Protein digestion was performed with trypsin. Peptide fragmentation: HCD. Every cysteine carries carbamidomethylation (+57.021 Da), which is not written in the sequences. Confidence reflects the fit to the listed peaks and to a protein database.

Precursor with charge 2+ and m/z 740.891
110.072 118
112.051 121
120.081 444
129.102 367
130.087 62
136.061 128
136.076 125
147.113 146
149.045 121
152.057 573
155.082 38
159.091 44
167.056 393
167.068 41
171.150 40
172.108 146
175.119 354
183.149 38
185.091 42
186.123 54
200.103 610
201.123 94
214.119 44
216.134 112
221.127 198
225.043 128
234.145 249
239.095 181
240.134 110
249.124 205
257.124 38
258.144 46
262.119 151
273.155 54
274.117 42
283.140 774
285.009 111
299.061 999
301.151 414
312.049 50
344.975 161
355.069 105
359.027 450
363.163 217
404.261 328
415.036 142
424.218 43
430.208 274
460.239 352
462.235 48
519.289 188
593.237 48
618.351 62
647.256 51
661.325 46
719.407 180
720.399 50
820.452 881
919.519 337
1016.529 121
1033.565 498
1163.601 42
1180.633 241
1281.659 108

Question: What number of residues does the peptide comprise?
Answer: It has 13 residues.

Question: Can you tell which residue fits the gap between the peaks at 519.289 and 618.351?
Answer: The interval measures 99.062 and matches valine (V), residue mass 99.068.

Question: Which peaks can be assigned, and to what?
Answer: 120.081 immonium F, 172.108 a2, 175.119 y1, 186.123 internal-NV-CO, 200.103 b2, 201.123 internal-VT, 214.119 internal-NV, 221.127 internal-TF-CO, 249.124 internal-TF, 262.119 internal-FN, 273.155 a3, 283.140 b3-H2O, 301.151 b3, 363.163 internal-TFN, 404.261 y3, 430.208 b4-H2O, 462.235 internal-VTFN, 519.289 y4, 618.351 y5, 661.325 b6, 719.407 y6, 820.452 y7, 919.519 y8, 1016.529 y9-NH3, 1033.565 y9, 1163.601 y10-NH3, 1180.633 y10

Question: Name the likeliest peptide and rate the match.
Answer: [Carbamyl]-GVTFNVTTVDTKR (confident)